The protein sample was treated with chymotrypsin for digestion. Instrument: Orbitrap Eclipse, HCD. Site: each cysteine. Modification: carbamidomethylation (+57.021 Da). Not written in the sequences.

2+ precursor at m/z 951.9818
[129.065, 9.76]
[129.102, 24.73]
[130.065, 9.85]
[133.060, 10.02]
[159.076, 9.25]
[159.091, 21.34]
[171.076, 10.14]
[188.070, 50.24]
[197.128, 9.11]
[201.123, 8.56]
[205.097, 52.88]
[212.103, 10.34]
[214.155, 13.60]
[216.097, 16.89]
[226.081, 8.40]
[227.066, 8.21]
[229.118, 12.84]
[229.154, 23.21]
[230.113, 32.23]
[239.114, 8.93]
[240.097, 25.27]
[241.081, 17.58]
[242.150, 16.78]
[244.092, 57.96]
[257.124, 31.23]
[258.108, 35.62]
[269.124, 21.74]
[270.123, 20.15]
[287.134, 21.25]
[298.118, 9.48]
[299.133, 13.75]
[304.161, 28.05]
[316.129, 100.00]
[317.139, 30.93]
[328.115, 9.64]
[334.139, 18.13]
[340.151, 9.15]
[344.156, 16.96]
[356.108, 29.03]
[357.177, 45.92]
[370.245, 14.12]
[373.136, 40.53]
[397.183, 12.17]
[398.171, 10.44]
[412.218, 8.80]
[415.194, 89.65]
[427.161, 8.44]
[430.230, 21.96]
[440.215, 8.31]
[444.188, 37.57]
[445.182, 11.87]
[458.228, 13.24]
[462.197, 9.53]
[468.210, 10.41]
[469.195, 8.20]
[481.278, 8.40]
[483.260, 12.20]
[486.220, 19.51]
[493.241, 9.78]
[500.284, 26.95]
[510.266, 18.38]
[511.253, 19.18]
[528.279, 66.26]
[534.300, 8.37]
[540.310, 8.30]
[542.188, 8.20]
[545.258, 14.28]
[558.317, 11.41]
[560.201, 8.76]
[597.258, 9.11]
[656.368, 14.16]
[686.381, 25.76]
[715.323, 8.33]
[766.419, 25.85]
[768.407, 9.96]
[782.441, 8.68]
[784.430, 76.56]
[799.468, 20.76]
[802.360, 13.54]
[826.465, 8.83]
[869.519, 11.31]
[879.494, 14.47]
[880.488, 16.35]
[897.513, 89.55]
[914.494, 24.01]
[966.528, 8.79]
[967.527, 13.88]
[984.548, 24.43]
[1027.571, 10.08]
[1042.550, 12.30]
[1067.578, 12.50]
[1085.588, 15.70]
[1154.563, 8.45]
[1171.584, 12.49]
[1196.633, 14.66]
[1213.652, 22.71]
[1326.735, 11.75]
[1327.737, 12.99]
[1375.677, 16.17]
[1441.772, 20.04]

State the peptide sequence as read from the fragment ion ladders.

The neutral mass calculated from the precursor m/z 951.9818 and charge 2+ is 1901.949 Da.

The y-ion series, read from the C-terminus, with a start of 19.018 (water plus a proton):
y1 205.097: +186.079 = W
y2 334.139: +129.042 = E
y3 462.197: +128.058 = Q
y 1375.677: +913.480 = a gap (residues unknown)
Going from the last y ion to the whole peptide (MH+): 527.28 = a gap (residues unknown)

b ions read from the N-terminal end; the starting point is a proton (1.007):
b2 159.076: +158.069 = a gap, perhaps A + S, or G + T
b3 287.134: +128.058 = Q
b4 415.194: +128.060 = Q
b5 528.279: +113.085 = L/I
b6 656.368: +128.089 = K
b7 784.430: +128.062 = Q
b8 897.513: +113.083 = L/I
b9 984.548: +87.035 = S
b10 1085.588: +101.040 = T
b11 1213.652: +128.064 = Q
b12 1326.735: +113.083 = L/I
b13 1441.772: +115.037 = D
MH+ - H2O - last b ion: 443.17 = a gap (residues unknown)

The steps fix (158.069 Da)QQLKQLSTQLDQEW, where a mass stands for residues that they leave open. L is written for L/I.

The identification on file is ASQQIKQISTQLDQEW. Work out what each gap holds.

158.069 Da is AS, whose residues add up to 158.069.
Total: 1901.948 Da calculated, 1901.949 Da from the precursor.

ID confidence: near certain, 99%
Matched peaks: 205.097 (y1) | 334.139 (y2) | 462.197 (y3) | 1375.677 (y11) | 159.076 (b2) | 287.134 (b3) | 415.194 (b4) | 528.279 (b5) | 656.368 (b6) | 784.430 (b7) | 897.513 (b8) | 984.548 (b9) | 1085.588 (b10) | 1213.652 (b11) | 1326.735 (b12) | 1441.772 (b13) | 316.129 (y2-18) | 444.188 (y3-18) | 560.201 (y4-17) | 269.124 (b3-18) | 397.183 (b4-18) | 510.266 (b5-18) | 511.253 (b5-17) | 766.419 (b7-18) | 880.488 (b8-17) | 966.528 (b9-18) | 967.527 (b9-17) | 1067.578 (b10-18) | 534.300 (b10-18^2) | 1196.633 (b11-17) | 500.284 (a5) | 869.519 (a8) | 201.123 (int(IS)) | 212.103 (int(TQ-18)) | 214.155 (int(QI-28)) | 216.097 (int(SQ)) | 229.118 (int(LD)) | 230.113 (int(TQ)) | 240.097 (int(QE-18)) | 242.150 (int(QI)) | 244.092 (int(DQ)) | 257.124 (int(QQ)) | 258.108 (int(QE)) | 344.156 (int(SQQ)) | 357.177 (int(QLD)) | 370.245 (int(QIK)) | 373.136 (int(DQE)) | 430.230 (int(QIST)) | 486.220 (int(LDQE)) | 159.091 (immonium W) | 1327.737 (b12 13C)